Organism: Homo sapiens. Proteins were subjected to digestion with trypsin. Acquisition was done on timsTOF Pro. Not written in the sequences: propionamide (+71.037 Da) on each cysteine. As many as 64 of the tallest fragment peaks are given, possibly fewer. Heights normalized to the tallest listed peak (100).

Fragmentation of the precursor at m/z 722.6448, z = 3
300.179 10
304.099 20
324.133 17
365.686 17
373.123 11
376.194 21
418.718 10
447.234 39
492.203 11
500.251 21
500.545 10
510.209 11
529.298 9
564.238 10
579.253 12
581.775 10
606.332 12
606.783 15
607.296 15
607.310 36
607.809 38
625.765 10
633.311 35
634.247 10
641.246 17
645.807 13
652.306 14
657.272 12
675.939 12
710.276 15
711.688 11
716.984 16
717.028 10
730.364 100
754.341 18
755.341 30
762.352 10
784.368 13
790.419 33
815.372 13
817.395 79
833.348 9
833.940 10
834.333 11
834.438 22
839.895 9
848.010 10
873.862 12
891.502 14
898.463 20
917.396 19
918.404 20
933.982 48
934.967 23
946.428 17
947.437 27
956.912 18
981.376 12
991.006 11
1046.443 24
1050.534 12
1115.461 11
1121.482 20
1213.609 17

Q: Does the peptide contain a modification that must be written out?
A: No, none.

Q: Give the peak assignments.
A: 324.133 b(3), 365.686 y(7)++, 376.194 y(4), 447.234 y(5), 492.203 b(4)-H2O, 510.209 b(4), 633.311 y(6), 641.246 b(5), 730.364 y(7), 754.341 b(6), 817.395 y(8), 917.396 b(7), 918.404 b(7) isotope, 946.428 y(9), 1046.443 b(8)

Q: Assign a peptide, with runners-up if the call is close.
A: ADHWMLYECESPWAGGSR (0.99)

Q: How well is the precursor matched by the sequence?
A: By calculation the m/z is 722.6438, which means an error of +1.4 ppm.

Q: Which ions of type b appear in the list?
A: b3, b4, b5, b6, b7 and b8.